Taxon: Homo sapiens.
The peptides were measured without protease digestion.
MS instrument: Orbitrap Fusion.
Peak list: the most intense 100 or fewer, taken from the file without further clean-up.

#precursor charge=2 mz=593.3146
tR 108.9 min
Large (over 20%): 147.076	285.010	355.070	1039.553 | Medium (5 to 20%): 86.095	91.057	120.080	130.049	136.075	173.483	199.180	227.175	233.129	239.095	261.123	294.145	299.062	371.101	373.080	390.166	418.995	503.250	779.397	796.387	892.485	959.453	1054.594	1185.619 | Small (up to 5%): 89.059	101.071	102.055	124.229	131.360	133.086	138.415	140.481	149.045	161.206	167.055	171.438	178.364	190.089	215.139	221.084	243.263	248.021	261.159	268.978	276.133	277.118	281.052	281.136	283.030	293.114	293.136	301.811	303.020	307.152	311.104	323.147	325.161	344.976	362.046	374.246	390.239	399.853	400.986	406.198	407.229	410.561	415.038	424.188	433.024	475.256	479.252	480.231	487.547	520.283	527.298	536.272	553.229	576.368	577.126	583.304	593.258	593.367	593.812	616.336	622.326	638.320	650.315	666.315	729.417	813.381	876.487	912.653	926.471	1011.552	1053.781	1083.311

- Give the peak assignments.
  147.076 y1+; 294.145 y2+; 407.229 y3+; 536.272 y4+; 796.387 y6+; 959.453 y7+; 227.175 b2+; 390.239 b3+; 779.397 b6+; 892.485 b7+; 1039.553 b8+; 130.049 y1-NH3+; 276.133 y2-H2O+; 277.118 y2-NH3+; 199.180 a2+; 1011.552 a8+; 1185.619 precursor+; 390.166 PYE internal; 406.198 YEL internal; 424.188 YPY internal; 503.250 PYEL internal; 553.229 YPYE internal; 650.315 PYELF internal; 86.095 imm. L/I; 101.071 imm. Q; 102.055 imm. E; 120.080 imm. F; 136.075 imm. Y

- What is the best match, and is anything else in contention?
  ILYPYELFQ, near certain, 99%

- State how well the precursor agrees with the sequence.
  Calculated m/z: 593.3132; error: +2.4 ppm.

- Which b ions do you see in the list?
  b2, b3, b6, b7 and b8.